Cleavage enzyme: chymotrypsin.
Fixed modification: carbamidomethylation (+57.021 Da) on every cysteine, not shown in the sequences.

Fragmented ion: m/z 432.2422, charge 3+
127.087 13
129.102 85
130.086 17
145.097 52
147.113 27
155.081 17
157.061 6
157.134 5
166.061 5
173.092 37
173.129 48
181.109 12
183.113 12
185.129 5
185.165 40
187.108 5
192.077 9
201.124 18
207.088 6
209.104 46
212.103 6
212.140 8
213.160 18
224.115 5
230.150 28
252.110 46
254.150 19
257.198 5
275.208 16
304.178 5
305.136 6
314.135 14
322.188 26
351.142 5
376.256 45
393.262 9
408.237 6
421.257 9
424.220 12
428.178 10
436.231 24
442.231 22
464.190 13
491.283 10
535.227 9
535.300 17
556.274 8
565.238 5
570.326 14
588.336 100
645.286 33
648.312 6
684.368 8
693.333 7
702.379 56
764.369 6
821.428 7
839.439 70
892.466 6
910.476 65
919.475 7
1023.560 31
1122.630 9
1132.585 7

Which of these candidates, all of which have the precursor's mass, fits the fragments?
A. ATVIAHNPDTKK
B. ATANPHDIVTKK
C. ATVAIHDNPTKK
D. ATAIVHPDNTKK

A
b and y ions matched to peaks: 11 for A, 6 for B, 9 for C and 8 for D.

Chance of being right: 99%
Fragment assignments:
129.102: y1-H2O
130.086: y1-NH3
145.097: a2
147.113: y1
155.081: b2-H2O
157.134: IA-CO internal
173.092: b2
173.129: TV-CO internal
181.109: AH-CO internal
183.113: TV-H2O internal
185.129: IA internal
185.165: VI-CO internal
201.124: TV internal
209.104: AH internal
212.103: NP internal
212.140: TK-H2O internal
213.160: VI internal
224.115: HN-CO internal
230.150: TK internal
252.110: HN internal
254.150: b3-H2O
257.198: y2-H2O
275.208: y2
314.135: PDT internal
322.188: IAH internal
376.256: y3
421.257: VIAH internal
428.178: NPDT internal
436.231: IAHN internal
442.231: PDTK internal
464.190: HNPD internal
491.283: y4
570.326: y5-H2O
588.336: y5
684.368: y6-H2O
702.379: y6
821.428: y7-H2O
839.439: y7
892.466: y8-H2O
910.476: y8
1023.560: y9
1122.630: y10